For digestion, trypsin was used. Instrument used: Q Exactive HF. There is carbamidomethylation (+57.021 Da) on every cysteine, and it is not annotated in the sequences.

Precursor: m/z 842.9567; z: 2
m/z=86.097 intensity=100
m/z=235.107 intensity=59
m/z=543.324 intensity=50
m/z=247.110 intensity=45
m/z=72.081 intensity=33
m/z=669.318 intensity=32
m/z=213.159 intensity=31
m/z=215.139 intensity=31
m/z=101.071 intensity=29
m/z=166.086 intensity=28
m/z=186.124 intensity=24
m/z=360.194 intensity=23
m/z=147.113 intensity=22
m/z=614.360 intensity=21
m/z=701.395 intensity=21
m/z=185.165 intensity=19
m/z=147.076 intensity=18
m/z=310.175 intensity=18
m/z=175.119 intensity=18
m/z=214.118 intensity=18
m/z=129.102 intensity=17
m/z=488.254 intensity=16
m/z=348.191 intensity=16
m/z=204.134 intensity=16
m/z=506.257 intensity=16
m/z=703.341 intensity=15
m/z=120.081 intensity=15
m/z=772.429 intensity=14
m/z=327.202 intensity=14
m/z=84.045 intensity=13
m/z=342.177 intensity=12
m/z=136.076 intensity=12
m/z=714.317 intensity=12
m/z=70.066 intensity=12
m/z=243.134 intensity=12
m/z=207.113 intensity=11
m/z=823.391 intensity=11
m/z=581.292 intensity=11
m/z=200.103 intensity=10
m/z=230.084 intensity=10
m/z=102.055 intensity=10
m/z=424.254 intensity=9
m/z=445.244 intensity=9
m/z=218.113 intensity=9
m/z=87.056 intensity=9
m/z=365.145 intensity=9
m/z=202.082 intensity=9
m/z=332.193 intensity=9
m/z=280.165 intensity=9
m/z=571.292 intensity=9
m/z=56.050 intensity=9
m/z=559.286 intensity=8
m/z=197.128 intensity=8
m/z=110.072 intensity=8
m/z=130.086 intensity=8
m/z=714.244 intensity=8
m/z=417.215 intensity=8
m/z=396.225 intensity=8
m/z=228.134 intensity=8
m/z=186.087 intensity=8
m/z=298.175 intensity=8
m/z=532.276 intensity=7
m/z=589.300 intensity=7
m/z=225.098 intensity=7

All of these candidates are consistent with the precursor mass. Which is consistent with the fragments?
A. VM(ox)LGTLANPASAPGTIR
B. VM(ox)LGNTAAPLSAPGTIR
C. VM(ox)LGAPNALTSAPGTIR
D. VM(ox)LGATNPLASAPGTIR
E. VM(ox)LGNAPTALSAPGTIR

Option D, VM(ox)LGATNPLASAPGTIR.

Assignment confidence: 0.99
Labelled peaks: 70.066: imm P, 72.081: imm V, 86.097: imm L/I, 87.056: imm N, 175.119: y1, 247.110: b2, 360.194: b3, 396.225: internal-NPLA, 417.215: b4, 424.254: b5-64, 488.254: b5, 543.324: y5, 571.292: b6-18, 589.300: b6, 614.360: y6, 701.395: y7, 703.341: b7, 772.429: y8